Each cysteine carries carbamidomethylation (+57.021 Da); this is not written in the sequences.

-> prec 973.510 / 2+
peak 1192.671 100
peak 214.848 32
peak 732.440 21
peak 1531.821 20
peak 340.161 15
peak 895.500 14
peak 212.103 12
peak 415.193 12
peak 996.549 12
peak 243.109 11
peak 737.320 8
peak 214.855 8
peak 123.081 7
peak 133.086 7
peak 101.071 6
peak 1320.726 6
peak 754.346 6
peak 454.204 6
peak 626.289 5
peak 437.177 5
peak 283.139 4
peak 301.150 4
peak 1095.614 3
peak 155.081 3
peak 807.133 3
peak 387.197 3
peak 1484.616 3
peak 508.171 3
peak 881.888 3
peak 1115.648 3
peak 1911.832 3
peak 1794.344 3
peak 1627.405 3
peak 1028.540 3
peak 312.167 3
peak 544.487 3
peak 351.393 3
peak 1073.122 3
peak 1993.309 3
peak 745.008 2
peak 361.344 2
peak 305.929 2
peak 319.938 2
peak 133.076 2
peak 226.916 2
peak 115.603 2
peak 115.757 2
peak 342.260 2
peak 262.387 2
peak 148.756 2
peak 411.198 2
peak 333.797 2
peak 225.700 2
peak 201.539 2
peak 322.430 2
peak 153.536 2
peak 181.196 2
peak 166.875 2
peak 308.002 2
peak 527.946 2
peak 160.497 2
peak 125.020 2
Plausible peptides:
  ATQNPNQPVTYPIFTVR: 99%
Elemental formula: C88H136N24O26; Calculated monoisotopic mass: 1945.0058 Da; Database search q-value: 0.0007; Source protein: Cytochrome b559 subunit beta (psbF, P09191); Position in protein: 2-18; Organism: Synechocystis sp.; Precursor neutral mass: 1945.005 Da; Residues the ladder does not order: A1-Q3, P5-N6, P12-R17
Interpreted peaks: imm(Q) (101.071), b2-18 (155.081), internal NP (212.103), internal QN (243.109), b3-18 (283.139), b3 (301.150), internal QNP (340.161), a4 (387.197), b4 (415.193), internal QNPN (454.204), b6 (626.289), y6 (732.440), b7-17 (737.320), b7 (754.346), y7 (895.500), y8 (996.549), y9 (1095.614), y10 (1192.671), y11 (1320.726), y13 (1531.821)

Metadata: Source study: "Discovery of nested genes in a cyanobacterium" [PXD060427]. Sample: Synechocystis sp. PCC 6803. The sample: strain: PCC 6803 wild type; material: cells; genotype: wild type carrying rhamnose-inducible FLAG-tagged protein plasmid; medium: CD medium, high-density cultivation; time: 24 h after rhamnose induction; extract: anti-FLAG co-immunoprecipitation eluate. Protein cleavage by trypsin. Which instrument? Q Exactive HF. Multiply charged fragments may be listed at their singly charged m/z, since the data were charge-deconvoluted.